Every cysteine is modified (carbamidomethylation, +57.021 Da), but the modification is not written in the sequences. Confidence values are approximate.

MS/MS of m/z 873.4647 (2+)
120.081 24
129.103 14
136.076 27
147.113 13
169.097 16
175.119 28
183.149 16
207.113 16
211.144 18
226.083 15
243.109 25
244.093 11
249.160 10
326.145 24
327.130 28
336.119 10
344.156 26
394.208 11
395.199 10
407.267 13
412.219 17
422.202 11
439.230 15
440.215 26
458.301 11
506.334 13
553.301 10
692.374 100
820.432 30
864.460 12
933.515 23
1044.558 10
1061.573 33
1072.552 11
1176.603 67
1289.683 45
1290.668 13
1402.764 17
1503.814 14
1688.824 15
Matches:
* QNTLIDQLQPGSLYR	firm
Modified residues: none | Elemental formula: C76H124N22O25 | Mass error: +2.3 ppm | Cleavages seen: 9 of 14 | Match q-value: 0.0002 | Protein match: Fibronectin type-III domain-containing protein (let-805, Q9UB28) | Taxon: Caenorhabditis elegans
Annotation: Y immonium (136.076), y1 (175.119), b2-NH3 (226.083), b2 (243.109), int DQ (244.093), b3-H2O (326.145), b3-NH3 (327.130), b3 (344.156), b4-H2O (439.230), b4-NH3 (440.215), b5-NH3 (553.301), y6 (692.374), y7 (820.432), precursor-H2O 2+ (864.460), y8 (933.515), y9 (1061.573), y10 (1176.603), y11 (1289.683), y12 (1402.764), y13 (1503.814)

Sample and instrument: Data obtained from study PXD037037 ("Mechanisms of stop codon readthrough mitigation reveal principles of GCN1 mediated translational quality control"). The study's record names Caenorhabditis elegans and Homo sapiens. Cleavage enzyme: trypsin. MS instrument: Q Exactive HF | fragmentation: HCD.